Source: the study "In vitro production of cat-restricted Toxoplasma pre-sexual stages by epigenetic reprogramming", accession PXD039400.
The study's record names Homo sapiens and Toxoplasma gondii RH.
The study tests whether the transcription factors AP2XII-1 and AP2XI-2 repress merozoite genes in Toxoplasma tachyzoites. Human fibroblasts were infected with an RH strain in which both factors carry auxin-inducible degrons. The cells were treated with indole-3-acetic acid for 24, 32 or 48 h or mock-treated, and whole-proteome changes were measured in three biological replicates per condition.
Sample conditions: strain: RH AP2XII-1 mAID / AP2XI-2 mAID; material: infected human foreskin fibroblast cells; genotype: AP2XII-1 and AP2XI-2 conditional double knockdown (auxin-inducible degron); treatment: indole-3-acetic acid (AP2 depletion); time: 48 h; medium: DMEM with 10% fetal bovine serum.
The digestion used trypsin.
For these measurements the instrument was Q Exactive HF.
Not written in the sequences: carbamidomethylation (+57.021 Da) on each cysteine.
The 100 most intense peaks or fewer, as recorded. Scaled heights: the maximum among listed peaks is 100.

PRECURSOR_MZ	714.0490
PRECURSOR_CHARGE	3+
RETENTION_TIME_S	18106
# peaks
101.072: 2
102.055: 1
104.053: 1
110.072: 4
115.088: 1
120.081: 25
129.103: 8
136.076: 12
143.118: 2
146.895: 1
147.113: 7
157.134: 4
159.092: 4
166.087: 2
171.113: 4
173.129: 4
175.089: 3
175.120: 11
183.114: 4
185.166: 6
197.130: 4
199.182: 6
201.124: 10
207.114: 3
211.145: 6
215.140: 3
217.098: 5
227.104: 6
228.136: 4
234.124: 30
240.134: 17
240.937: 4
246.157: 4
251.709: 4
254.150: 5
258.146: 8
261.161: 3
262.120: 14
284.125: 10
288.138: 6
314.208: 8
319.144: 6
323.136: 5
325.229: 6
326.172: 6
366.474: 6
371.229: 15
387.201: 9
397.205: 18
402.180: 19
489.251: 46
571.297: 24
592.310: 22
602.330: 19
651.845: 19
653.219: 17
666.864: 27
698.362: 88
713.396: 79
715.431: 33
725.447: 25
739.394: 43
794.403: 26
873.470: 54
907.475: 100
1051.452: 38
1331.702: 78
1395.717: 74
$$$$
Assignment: NFGTVLIPDALLM[Oxidation]HLPNMK
P(correct): 90%
Mods: oxidation on M13; Molecular formula: C97H158N24O26S2; Monoisotopic mass: 2139.1221 Da; Mass error: +1.5 ppm; Share of listed intensity explained: 38%; Source protein: Probable ATP-dependent 6-phosphofructokinase (BN1205_090400, B6KFH7); Taxon: Toxoplasma gondii; Residues whose order the peaks leave open: N1-F2, T4-I7, P8-M13, P16-M18
Peak annotations:
147.11: y1
489.25: y4
602.33: y5
739.39: y6
1395.72: y12
698.36: y12(2+)
262.12: b2
319.14: b3
129.10: y1-18
402.18: b4-18
234.12: a2
240.13: internal-GTV-18
258.15: internal-GTV
284.13: internal-PDA
314.21: internal-TVL
326.17: internal-IPD
371.23: internal-GTVL
104.05: immonium M
110.07: immonium H
120.08: immonium F